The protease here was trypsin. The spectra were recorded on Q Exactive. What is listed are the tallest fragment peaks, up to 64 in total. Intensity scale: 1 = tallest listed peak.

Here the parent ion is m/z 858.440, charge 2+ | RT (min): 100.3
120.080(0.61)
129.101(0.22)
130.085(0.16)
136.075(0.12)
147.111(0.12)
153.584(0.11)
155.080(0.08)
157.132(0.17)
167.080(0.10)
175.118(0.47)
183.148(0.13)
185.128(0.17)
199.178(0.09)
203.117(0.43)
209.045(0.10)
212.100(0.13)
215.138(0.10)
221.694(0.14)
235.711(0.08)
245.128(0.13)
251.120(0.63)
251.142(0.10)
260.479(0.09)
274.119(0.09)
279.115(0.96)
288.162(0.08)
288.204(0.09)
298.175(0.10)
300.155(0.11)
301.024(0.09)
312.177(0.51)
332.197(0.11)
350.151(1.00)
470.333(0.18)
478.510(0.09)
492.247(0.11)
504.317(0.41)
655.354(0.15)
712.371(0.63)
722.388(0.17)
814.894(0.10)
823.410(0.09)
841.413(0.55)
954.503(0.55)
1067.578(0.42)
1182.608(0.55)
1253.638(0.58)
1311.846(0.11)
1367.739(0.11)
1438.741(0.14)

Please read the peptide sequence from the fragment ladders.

For precursor m/z 858.440 and charge 2+: neutral mass 1714.865 Da.

The y ions, taken from the C-terminus, build up from water plus a proton (19.018):
y1 175.118: +156.100 = R
y2 312.177: +137.059 = H
y? 655.354: +343.177 = a gap that this step does not resolve
y? 712.371: +57.017 = G
y? 841.413: +129.042 = E
y? 954.503: +113.090 = L/I
y? 1067.578: +113.075 = L/I
y? 1182.608: +115.030 = D
y? 1253.638: +71.030 = A
Remaining mass between the last y ion and MH+: 462.23 = a gap that this step does not resolve

Here is the b series, read from the N-terminus and starting from a proton (1.007):
b2 279.115: +278.108 = perhaps D + Y, or F + M (order unknown)
b3 350.151: +71.036 = A

b 350.151 plus y 1253.638 differs from the neutral mass plus two protons by 113.09 = L/I

That gives <gap 278.108>ALADLLEG<gap 343.177>HR; these steps do not settle the rest. Leu and Ile weigh the same, so both are written L.

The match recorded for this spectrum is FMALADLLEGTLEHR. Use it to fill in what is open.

278.108: FM, 278.109 by calculation
343.177: TLE, 343.174 by calculation
The whole peptide comes to 1714.871 Da, against 1714.865 measured.

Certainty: 0.99
Peak assignments: 350.151 b3 | 279.115 b2 | 251.120 a2 | 712.371 y6 | 120.080 imm F | 1253.638 y11 | 841.413 y7 | 954.503 y8 | 1182.608 y10 | 312.177 y2 | 175.118 y1 | 1067.578 y9 | 157.132 int AL-CO | 185.128 int AL | 655.354 y5 | 300.155 int LAD | 215.138 int TL | 823.410 y7-H2O